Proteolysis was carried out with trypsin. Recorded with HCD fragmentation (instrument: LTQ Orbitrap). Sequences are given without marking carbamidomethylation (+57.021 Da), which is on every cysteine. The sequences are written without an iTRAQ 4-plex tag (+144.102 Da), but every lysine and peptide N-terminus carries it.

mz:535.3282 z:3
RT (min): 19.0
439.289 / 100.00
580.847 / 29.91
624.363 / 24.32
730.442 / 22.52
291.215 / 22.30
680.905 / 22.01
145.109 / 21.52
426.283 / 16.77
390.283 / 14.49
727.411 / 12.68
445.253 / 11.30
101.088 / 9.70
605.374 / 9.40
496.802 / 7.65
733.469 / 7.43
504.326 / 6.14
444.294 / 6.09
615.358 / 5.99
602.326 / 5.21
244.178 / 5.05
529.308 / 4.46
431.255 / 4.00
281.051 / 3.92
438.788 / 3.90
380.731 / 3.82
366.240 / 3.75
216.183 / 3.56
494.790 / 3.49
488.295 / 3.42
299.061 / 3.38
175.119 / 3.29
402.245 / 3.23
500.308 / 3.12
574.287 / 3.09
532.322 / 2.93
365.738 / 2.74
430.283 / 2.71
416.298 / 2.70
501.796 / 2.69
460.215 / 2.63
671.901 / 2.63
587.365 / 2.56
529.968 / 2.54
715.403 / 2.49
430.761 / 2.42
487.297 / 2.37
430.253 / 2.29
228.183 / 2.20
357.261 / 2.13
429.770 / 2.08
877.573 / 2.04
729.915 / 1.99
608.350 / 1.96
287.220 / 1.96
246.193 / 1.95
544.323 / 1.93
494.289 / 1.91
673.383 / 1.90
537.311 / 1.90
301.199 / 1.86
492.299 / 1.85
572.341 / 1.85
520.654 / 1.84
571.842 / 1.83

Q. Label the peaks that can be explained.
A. 145.109 (tag ion); 216.183 (a1); 244.178 (b1); 291.215 (y1); 357.261 (b2); 390.283 (y2); 416.298 (a3); 426.283 (b3-H2O); 430.283 (y5-H2O²⁺); 439.289 (y5²⁺); 444.294 (b3); 487.297 (y3-NH3); 488.295 (int(KTN)); 496.802 (y6²⁺); 500.308 (b7²⁺); 504.326 (y3); 532.322 (y7²⁺); 571.842 (y8-H2O²⁺); 572.341 (y8-H2O²⁺ isotope); 580.847 (y8²⁺); 587.365 (y4-H2O); 605.374 (y4); 615.358 (y9-H2O²⁺); 624.363 (y9²⁺); 671.901 (y10-H2O²⁺); 680.905 (y10²⁺); 727.411 (b6); 877.573 (y5)

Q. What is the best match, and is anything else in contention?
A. VLSPADKTNVK (confidence 99%)

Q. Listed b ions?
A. b1, b2, b3, b6 and b7.